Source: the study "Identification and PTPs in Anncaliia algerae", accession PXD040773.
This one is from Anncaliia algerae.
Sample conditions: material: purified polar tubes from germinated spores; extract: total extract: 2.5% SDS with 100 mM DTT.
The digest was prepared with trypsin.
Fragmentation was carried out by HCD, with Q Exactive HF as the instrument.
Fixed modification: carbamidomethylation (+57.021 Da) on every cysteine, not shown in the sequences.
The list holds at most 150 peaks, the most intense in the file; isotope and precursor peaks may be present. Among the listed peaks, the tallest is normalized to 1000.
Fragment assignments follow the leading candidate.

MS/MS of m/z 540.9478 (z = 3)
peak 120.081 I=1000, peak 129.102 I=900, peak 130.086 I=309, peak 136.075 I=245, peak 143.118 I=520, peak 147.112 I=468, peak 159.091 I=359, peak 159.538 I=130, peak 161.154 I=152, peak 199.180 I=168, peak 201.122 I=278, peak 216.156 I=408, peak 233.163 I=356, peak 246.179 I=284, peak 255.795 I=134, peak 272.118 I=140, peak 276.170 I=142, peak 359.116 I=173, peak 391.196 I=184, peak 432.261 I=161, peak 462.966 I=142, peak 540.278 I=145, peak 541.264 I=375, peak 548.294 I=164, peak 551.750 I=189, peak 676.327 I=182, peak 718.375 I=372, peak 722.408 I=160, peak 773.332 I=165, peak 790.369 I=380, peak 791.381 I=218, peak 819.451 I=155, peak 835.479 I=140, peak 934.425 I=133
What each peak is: 147.112 [y1], 246.179 [y2], 432.261 [y3], 676.327 [y5], 790.369 [y6], 276.170 [b2], 391.196 [b3], 718.375 [b6], 129.102 [y1-H2O], 130.086 [y1-NH3], 359.116 [internal-NED], 120.081 [immonium F], 159.091 [immonium W]
Candidates, best first: {"FKDVLDINEDWVK": 0.99}
Modifications: none
Theoretical neutral mass: 1619.8195 Da
Share of listed intensity explained: 52%
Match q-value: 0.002
Source protein: Elongation factor 2 (H312_02739, A0A059EXU3)
Protein's organism: Anncaliia algerae
Observed mass: 1619.822 Da
Stretches of unproven order: F1-K2, V4-D6, E9-D10